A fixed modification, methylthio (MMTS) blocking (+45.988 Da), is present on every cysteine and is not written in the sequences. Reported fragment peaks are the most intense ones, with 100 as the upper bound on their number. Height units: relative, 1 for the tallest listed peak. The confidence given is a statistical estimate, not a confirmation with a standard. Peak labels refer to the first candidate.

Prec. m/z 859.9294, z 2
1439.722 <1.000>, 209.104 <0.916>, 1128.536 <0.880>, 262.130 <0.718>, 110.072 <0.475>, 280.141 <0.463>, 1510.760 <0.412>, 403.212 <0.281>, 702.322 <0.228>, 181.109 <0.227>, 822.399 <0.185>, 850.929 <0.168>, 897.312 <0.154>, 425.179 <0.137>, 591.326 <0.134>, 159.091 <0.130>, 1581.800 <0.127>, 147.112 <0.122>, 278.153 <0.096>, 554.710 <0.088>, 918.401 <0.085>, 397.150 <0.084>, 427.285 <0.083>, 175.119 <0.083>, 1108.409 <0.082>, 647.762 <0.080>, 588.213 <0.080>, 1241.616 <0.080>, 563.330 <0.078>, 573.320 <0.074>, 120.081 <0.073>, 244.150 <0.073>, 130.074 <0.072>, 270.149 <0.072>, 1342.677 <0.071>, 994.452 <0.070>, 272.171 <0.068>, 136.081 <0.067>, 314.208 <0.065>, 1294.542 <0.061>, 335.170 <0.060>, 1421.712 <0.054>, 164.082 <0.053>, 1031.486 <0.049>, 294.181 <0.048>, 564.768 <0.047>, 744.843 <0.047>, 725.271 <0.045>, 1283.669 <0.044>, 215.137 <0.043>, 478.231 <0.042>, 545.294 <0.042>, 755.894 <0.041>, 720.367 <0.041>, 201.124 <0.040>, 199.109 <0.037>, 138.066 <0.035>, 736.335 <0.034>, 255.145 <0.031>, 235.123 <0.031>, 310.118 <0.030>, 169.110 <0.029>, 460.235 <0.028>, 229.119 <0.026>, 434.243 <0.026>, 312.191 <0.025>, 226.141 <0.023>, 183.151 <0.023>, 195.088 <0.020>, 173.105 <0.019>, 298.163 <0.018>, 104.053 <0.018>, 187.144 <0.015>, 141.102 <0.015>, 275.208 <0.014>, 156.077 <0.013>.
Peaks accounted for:
- y1, 175.119
- y2, 272.171
- y3, 403.212
- y6, 702.322
- y8, 918.401
- y9, 1031.486
- y10, 1128.536
- y10²⁺, 564.768
- y11, 1241.616
- y12, 1342.677
- y13, 1439.722
- y13²⁺, 720.367
- y14, 1510.760
- y15, 1581.800
- b2, 209.104
- b3, 280.141
- b6, 591.326
- y2-NH3, 255.145
- y13-H2O, 1421.712
- b3-H2O, 262.130
- b5-H2O, 460.235
- b6-H2O, 573.320
- a2, 181.109
- a6, 563.330
- precursor-H2O²⁺, 850.929
- int. TL-CO, 187.144
- int. PT, 199.109
- int. IS, 201.124
- int. TL, 215.137
- int. PTL-H2O, 294.181
- int. PTL, 312.191
- immonium M, 104.053
- immonium H, 110.072
Proposed peptide: HAAPTLPISEPSDMPR
Reliability: 99%
Lower-ranked matches: nothing close
Modified residues: none
Calculated mass: 1717.8458 Da
Matched intensity: 73%
Cleavages seen: 12 of 15
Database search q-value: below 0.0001
Protein: Thymopoietin (RCJMB04_1i19, Q5ZMN6)
Residues whose order the peaks leave open: S9-E10, P11-D13

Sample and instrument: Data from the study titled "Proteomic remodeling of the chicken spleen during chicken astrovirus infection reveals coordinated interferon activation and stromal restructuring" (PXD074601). Sample: Gallus gallus. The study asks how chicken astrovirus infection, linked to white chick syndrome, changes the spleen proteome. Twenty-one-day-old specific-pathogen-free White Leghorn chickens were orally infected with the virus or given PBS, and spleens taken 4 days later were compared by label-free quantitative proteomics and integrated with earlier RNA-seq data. Sample conditions: strain: specific-pathogen-free White Leghorn; material: spleen; time: 4 days post-infection. Peptides were generated by digestion with trypsin. The instrument in this experiment was Q Exactive.